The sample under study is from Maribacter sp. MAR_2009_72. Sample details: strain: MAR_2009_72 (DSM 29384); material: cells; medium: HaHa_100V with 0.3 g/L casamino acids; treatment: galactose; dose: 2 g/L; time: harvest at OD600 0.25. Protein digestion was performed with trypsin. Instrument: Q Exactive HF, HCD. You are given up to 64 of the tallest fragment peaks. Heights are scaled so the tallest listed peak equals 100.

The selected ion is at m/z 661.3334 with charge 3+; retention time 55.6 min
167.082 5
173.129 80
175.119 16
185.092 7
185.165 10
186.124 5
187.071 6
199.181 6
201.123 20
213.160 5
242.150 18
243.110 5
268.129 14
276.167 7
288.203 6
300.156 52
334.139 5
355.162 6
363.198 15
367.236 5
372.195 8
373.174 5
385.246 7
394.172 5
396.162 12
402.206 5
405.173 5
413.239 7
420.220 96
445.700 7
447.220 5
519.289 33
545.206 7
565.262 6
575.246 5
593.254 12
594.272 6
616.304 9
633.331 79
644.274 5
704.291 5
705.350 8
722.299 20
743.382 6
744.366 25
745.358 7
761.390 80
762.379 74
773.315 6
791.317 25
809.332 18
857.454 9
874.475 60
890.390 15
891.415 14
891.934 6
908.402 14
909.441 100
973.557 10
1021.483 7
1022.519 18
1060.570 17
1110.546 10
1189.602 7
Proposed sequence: SLPSTSGYESVLQNVGSTR - 0.99
Chemical formula: C83H136N24O32
Calculated mass: 1980.9752 Da
Precursor error: +1.6 ppm
Bonds covered: 11 of 18
Precursor neutral mass: 1980.978 Da
Residues whose order the peaks leave open: S1-L2, P3-S6, G7-E9, S10-V11
Interpreted peaks:
167.082,int. PS-H2O
173.129,a(2)
175.119,y(1)
185.092,int. PS
185.165,int. VL-CO
201.123,b(2)
213.160,int. VL
242.150,int. LQ
243.110,int. QN
276.167,y(2)
363.198,y(3)
372.195,y(7)-H2O++
373.174,int. PSTS
402.206,y(4)-H2O
420.220,y(4)
519.289,y(5)
593.254,int. PSTSGY
616.304,y(6)-NH3
633.331,y(6)
705.350,y(13)++
743.382,y(7)-H2O
744.366,y(7)-NH3
761.390,y(7)
857.454,y(8)-NH3
874.475,y(8)
1060.570,y(10)